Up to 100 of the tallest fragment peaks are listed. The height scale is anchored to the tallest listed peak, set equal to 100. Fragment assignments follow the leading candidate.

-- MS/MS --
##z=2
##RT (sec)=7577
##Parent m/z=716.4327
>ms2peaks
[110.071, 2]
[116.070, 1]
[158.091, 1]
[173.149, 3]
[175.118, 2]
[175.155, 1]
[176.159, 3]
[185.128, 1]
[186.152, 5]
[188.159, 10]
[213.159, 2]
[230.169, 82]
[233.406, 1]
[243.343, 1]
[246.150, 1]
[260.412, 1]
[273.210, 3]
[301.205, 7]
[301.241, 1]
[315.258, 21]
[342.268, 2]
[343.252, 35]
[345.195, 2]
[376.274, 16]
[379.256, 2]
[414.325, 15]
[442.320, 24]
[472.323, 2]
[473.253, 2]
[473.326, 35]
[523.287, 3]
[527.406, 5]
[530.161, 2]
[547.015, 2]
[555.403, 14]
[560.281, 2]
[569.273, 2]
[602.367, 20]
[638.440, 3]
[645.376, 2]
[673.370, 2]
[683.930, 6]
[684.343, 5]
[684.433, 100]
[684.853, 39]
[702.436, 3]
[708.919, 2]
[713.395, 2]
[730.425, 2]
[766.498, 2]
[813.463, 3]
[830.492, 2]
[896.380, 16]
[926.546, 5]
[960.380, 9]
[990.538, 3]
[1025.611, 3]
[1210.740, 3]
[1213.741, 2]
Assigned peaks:
m/z 376.27: y1 +K(+229.16)
m/z 602.37: y3 +PE
m/z 730.43: y4 +Q
m/z 990.54: y6 +LM(+15.99)
m/z 343.25: b1 +(+229.16)-L
m/z 442.32: b2 +V
m/z 555.40: b3 +L
m/z 702.44: b4 +M(+15.99)
m/z 830.49: b5 +Q
m/z 713.40: y4-NH3
m/z 926.55: y6-CH4SO
m/z 1025.61: y7-CH4SO
m/z 638.44: b4-CH4SO
m/z 684.43: b4-H2O
m/z 766.50: b5-CH4SO
m/z 813.46: b5-NH3
m/z 315.26: a1
m/z 414.33: a2
m/z 527.41: a3
m/z 213.16: internal-VL
m/z 230.17: intact tag
Hits:
1) (+229.16)-LVLM(+15.99)QPEK(+229.16) [high, 98%]
Mods: a TMT 6/10/11-plex tag on the N-terminus, oxidation on M4 and a TMT 6/10/11-plex tag on K8
Formula: C59[13C]8H116N12[15N]2O17S
Error: -4.5 ppm
Cleavages seen: 6 of 7
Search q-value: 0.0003
Protein match: Protein disulfide-isomerase A4 (Pdia4, P38659)
Protein positions: 353-360
Residues whose order the peaks leave open: P6-E7

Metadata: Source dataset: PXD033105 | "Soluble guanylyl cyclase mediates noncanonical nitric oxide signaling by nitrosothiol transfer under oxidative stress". The study covers Mus musculus and Rattus norvegicus. The peptides come from proteins digested with trypsin. Source instrument: Q Exactive HF.